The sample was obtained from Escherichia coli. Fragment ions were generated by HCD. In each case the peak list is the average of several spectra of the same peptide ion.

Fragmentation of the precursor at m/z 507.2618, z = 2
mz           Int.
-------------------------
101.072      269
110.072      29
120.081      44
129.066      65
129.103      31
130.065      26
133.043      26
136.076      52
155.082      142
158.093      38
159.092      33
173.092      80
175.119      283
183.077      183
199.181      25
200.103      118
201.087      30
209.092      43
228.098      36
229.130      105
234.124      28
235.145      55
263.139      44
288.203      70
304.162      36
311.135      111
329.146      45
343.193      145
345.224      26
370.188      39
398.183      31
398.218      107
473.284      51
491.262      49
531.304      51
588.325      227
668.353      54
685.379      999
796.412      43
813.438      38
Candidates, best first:
  EAQPGGWLR, 99%
Calculated monoisotopic mass: 1012.5090 Da
Stretches of unproven order: E1-A2, G6-W7
Labelled peaks: 101.07 Imm-Q | 155.08 int. PG | 158.09 y1-NH3 | 159.09 Imm-W | 173.09 a2 | 175.12 y1 | 183.08 b2-H2O | 200.10 int. AQ | 201.09 b2 | 288.20 y2 | 311.14 b3-H2O | 329.15 b3 | 343.19 y6 2+ | 398.18 int. PGGW | 531.30 y4 | 588.33 y5 | 668.35 y6-NH3 | 685.38 y6 | 796.41 y7-NH3 | 813.44 y7